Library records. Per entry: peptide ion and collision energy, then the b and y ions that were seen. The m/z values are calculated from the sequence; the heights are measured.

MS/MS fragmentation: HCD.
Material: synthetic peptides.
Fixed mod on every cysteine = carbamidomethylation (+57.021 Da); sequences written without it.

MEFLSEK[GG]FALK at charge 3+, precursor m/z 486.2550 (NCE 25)
pic 147.113 / 42 "y1";
pic 239.655 / 2 "y4(2+)";
pic 260.197 / 27 "y2";
pic 261.090 / 85 "b2";
pic 331.234 / 26 "y3";
pic 360.724 / 15 "y5(2+)";
pic 408.159 / 36 "b3";
pic 425.245 / 6 "y6(2+)";
pic 468.761 / 37 "y7(2+)";
pic 478.302 / 61 "y4";
pic 490.231 / 3 "b7(2+)";
pic 521.243 / 13 "b4";
pic 525.303 / 32 "y8(2+)";
pic 563.766 / 2 "b8(2+)";
pic 598.837 / 100 "y9(2+)";
pic 608.275 / 6 "b5";
pic 663.359 / 57 "y10(2+)";
pic 720.440 / 28 "y5";
pic 737.317 / 5 "b6";
pic 849.483 / 16 "y6";
pic 936.515 / 61 "y7";
pic 979.455 / 2 "b7";
pic 1049.599 / 10 "y8";
pic 1197.561 / 3 "b9"

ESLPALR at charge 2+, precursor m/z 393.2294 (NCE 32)
pic 175.119 / 12 "y1";
pic 217.082 / 5 "b2";
pic 228.650 / 43 "y4(2+)";
pic 285.192 / 1 "y5(2+)";
pic 288.203 / 6 "y2";
pic 359.240 / 22 "y3";
pic 456.293 / 100 "y4";
pic 569.377 / 9 "y5";
pic 656.409 / 5 "y6"

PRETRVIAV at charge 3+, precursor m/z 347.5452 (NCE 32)
pic 118.086 / 24 "y1";
pic 189.123 / 5 "y2";
pic 254.161 / 4 "b2";
pic 320.680 / 100 "b5(2+)";
pic 370.214 / 37 "b6(2+)";
pic 383.204 / 2 "b3";
pic 426.756 / 41 "b7(2+)";
pic 462.275 / 14 "b8(2+)";
pic 484.251 / 2 "b4";
pic 739.421 / 2 "b6";
pic 852.505 / 4 "b7"

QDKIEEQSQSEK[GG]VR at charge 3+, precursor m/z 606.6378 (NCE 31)
pic 175.119 / 13 "y1";
pic 243.140 / 1 "b4(2+)";
pic 244.093 / 3 "b2";
pic 274.187 / 12 "y2";
pic 366.704 / 6 "y5(2+)";
pic 372.188 / 6 "b3";
pic 430.733 / 4 "y6(2+)";
pic 436.211 / 7 "b7(2+)";
pic 474.249 / 7 "y7(2+)";
pic 479.727 / 7 "b8(2+)";
pic 485.272 / 4 "b4";
pic 516.325 / 21 "y3";
pic 538.278 / 2 "y8(2+)";
pic 543.757 / 1 "b9(2+)";
pic 587.273 / 2 "b10(2+)";
pic 614.314 / 4 "b5";
pic 645.368 / 30 "y4";
pic 667.321 / 3 "y10(2+)";
pic 723.863 / 1 "y11(2+)";
pic 732.400 / 100 "y5";
pic 743.357 / 14 "b6";
pic 787.910 / 5 "y12(2+)";
pic 845.424 / 4 "y13(2+)";
pic 860.458 / 27 "y6";
pic 871.416 / 5 "b7";
pic 947.490 / 27 "y7";
pic 958.448 / 5 "b8";
pic 1075.549 / 2 "y8"

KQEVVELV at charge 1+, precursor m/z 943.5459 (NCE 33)
pic 118.086 / 4 "y1";
pic 231.170 / 7 "y2";
pic 257.161 / 44 "b2";
pic 360.213 / 4 "y3";
pic 386.203 / 67 "b3";
pic 485.272 / 100 "b4";
pic 584.340 / 79 "b5";
pic 713.383 / 61 "b6";
pic 815.451 / 3 "y7";
pic 826.467 / 54 "b7"

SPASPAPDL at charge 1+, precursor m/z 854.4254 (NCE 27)
pic 185.092 / 3 "b2";
pic 256.129 / 11 "b3";
pic 343.161 / 21 "b4";
pic 344.182 / 64 "y3";
pic 415.219 / 5 "y4";
pic 440.214 / 6 "b5";
pic 511.251 / 80 "b6";
pic 512.271 / 100 "y5";
pic 599.304 / 25 "y6";
pic 608.304 / 2 "b7";
pic 670.341 / 3 "y7";
pic 723.331 / 10 "b8";
pic 767.393 / 4 "y8"

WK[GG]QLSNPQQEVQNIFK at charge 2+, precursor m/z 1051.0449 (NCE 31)
pic 147.113 / 7 "y1";
pic 294.181 / 33 "y2";
pic 407.265 / 8 "y3";
pic 429.224 / 33 "b2";
pic 521.308 / 21 "y4";
pic 557.283 / 47 "b3";
pic 615.828 / 3 "y10(2+)";
pic 649.367 / 26 "y5";
pic 670.367 / 16 "b4";
pic 748.435 / 21 "y6";
pic 757.399 / 13 "b5";
pic 790.894 / 4 "b12(2+)";
pic 871.442 / 27 "b6";
pic 877.478 / 17 "y7";
pic 904.458 / 6 "b14(2+)";
pic 958.005 / 7 "y15(2+)";
pic 1005.536 / 13 "y8";
pic 1096.553 / 5 "b8";
pic 1133.595 / 7 "y9";
pic 1224.612 / 3 "b9";
pic 1230.648 / 100 "y10";
pic 1344.691 / 26 "y11";
pic 1353.655 / 5 "b10";
pic 1431.723 / 33 "y12";
pic 1452.723 / 6 "b11";
pic 1544.807 / 18 "y13";
pic 1672.865 / 15 "y14"

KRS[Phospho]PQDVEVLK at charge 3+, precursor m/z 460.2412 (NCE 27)
pic 147.113 / 73 "y1";
pic 226.604 / 6 "b3(2+)";
pic 260.197 / 25 "y2";
pic 275.131 / 7 "b4(2+)";
pic 285.203 / 3 "b2";
pic 339.160 / 12 "b5(2+)";
pic 359.265 / 14 "y3";
pic 396.674 / 37 "b6(2+)";
pic 446.208 / 22 "b7(2+)";
pic 452.202 / 17 "b3";
pic 464.261 / 80 "y8(2+)";
pic 488.308 / 22 "y4";
pic 510.729 / 100 "b8(2+)";
pic 549.254 / 5 "b4";
pic 560.263 / 88 "b9(2+)";
pic 587.376 / 25 "y5";
pic 616.805 / 21 "b10(2+)";
pic 625.811 / 13 "y10(2+)";
pic 702.403 / 46 "y6";
pic 792.340 / 5 "b6";
pic 830.462 / 7 "y7";
pic 891.408 / 2 "b7";
pic 927.515 / 8 "y8";
pic 1020.451 / 10 "b8";
pic 1119.519 / 7 "b9"

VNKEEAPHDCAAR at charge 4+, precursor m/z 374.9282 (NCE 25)
pic 175.119 / 4 "y1";
pic 246.156 / 3 "y2";
pic 317.193 / 4 "y3";
pic 365.158 / 14 "y6(2+)";
pic 413.685 / 35 "y7(2+)";
pic 428.531 / 20 "y11(3+)";
pic 449.203 / 15 "y8(2+)";
pic 466.546 / 100 "y12(3+)";
pic 477.224 / 7 "y4";
pic 513.725 / 9 "y9(2+)";
pic 578.246 / 28 "y10(2+)";
pic 592.251 / 20 "y5";
pic 642.294 / 3 "y11(2+)";
pic 729.310 / 5 "y6";
pic 826.362 / 5 "y7"

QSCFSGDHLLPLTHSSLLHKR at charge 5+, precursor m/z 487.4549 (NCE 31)
pic 175.119 / 49 "y1";
pic 216.098 / 8 "b2";
pic 220.640 / 23 "y3(2+)";
pic 277.182 / 3 "y4(2+)";
pic 303.214 / 39 "y2";
pic 326.526 / 37 "y8(3+)";
pic 333.724 / 4 "y5(2+)";
pic 360.209 / 17 "y9(3+)";
pic 377.240 / 4 "y6(2+)";
pic 420.756 / 55 "y7(2+)";
pic 430.254 / 49 "y11(3+)";
pic 440.273 / 59 "y3";
pic 467.949 / 7 "y12(3+)";
pic 489.286 / 84 "y8(2+)";
pic 539.809 / 59 "y9(2+)";
pic 551.330 / 13 "y14(3+)";
pic 553.357 / 28 "y4";
pic 596.352 / 27 "y10(2+)";
pic 608.680 / 9 "y16(3+)";
pic 637.690 / 45 "y17(3+)";
pic 644.878 / 100 "y11(2+)";
pic 666.441 / 12 "y5";
pic 686.713 / 11 "y18(3+)";
pic 701.420 / 16 "y12(2+)";
pic 753.473 / 32 "y6";
pic 757.962 / 4 "y13(2+)";
pic 840.505 / 67 "y7";
pic 977.564 / 11 "y8";
pic 1078.612 / 3 "y9"

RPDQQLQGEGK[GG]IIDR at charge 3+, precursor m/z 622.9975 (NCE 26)
pic 175.119 / 21 "y1";
pic 254.161 / 9 "b2";
pic 290.146 / 21 "y2";
pic 313.156 / 17 "b5(2+)";
pic 369.188 / 6 "b3";
pic 369.698 / 27 "b6(2+)";
pic 403.230 / 28 "y3";
pic 408.240 / 17 "y6(2+)";
pic 433.728 / 13 "b7(2+)";
pic 462.238 / 14 "b8(2+)";
pic 472.762 / 8 "y7(2+)";
pic 497.247 / 15 "b4";
pic 501.272 / 29 "y8(2+)";
pic 516.314 / 40 "y4";
pic 526.760 / 8 "b9(2+)";
pic 565.302 / 13 "y9(2+)";
pic 621.844 / 9 "y10(2+)";
pic 625.305 / 71 "b5";
pic 676.339 / 17 "b11(2+)";
pic 738.389 / 56 "b6";
pic 758.452 / 12 "y5";
pic 789.423 / 8 "b13(2+)";
pic 815.473 / 60 "y6";
pic 846.937 / 9 "b14(2+)";
pic 866.448 / 30 "b7";
pic 923.469 / 17 "b8";
pic 944.516 / 16 "y7";
pic 1001.537 / 100 "y8";
pic 1052.512 / 16 "b9";
pic 1129.596 / 28 "y9"

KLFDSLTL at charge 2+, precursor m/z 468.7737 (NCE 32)
pic 132.102 / 100 "y1";
pic 233.150 / 73 "y2";
pic 242.186 / 6 "b2";
pic 389.255 / 10 "b3";
pic 403.226 / 3 "b7(2+)";
pic 504.282 / 18 "b4";
pic 591.314 / 33 "b5";
pic 704.398 / 57 "b6";
pic 805.445 / 20 "b7"

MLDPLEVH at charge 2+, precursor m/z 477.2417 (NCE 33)
pic 156.077 / 78 "y1";
pic 245.132 / 42 "b2";
pic 255.145 / 61 "y2";
pic 297.666 / 35 "y5(2+)";
pic 360.159 / 22 "b3";
pic 384.188 / 33 "y3";
pic 497.272 / 23 "y4";
pic 594.325 / 100 "y5";
pic 709.352 / 46 "y6";
pic 822.436 / 14 "y7"

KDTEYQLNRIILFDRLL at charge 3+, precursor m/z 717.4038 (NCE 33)
pic 132.102 / 5 "y1";
pic 244.129 / 21 "b2";
pic 245.186 / 5 "y2";
pic 345.177 / 5 "b3";
pic 401.287 / 32 "y3";
pic 474.219 / 5 "b4";
pic 516.314 / 5 "y4";
pic 574.788 / 11 "b9(2+)";
pic 579.872 / 4 "y9(2+)";
pic 631.330 / 5 "b10(2+)";
pic 636.893 / 11 "y10(2+)";
pic 663.382 / 12 "y5";
pic 687.872 / 4 "b11(2+)";
pic 693.435 / 14 "y11(2+)";
pic 744.414 / 4 "b12(2+)";
pic 757.464 / 21 "y12(2+)";
pic 776.466 / 20 "y6";
pic 838.996 / 50 "y13(2+)";
pic 875.462 / 4 "b14(2+)";
pic 889.551 / 9 "y7";
pic 903.517 / 25 "y14(2+)";
pic 954.041 / 75 "y15(2+)";
pic 1011.555 / 100 "y16(2+)"